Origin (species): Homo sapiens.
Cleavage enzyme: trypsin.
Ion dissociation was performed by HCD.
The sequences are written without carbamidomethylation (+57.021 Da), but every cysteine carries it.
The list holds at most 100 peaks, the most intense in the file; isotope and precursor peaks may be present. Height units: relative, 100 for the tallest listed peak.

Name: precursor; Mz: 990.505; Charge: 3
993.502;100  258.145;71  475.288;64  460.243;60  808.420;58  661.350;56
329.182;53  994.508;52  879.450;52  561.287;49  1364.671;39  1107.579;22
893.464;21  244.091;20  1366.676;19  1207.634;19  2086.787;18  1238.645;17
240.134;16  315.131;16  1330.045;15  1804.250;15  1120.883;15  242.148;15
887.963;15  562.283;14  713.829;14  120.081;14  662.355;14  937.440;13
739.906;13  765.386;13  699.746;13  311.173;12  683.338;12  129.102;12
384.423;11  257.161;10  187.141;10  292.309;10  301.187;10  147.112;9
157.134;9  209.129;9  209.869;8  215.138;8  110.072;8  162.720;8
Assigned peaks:
147.112  y1+
475.288  y4+
661.350  y6+
808.420  y7+
879.450  y8+
993.502  y9+
258.145  b3+
329.182  b4+
1364.671  b13+
129.102  y1-H2O+
257.161  y2-H2O+
240.134  b3-H2O+
311.173  b4-H2O+
301.187  a4+
242.148  internal QL
244.091  internal DQ
315.131  internal QAD
110.072  H immonium
120.081  F immonium
662.355  y6+ isotope
994.508  y9+ isotope
Interpretation: SGLAIVSQHDLDQLQADAINAFGESLQK picked at isotope +1
Estimated confidence: probable
PTMs: none
Chemical formula: C128H206N36O45
Share of listed intensity explained: 61%
Protein: Nuclear pore complex protein Nup205 (NUP205, Q92621)
Protein positions: 1950-1977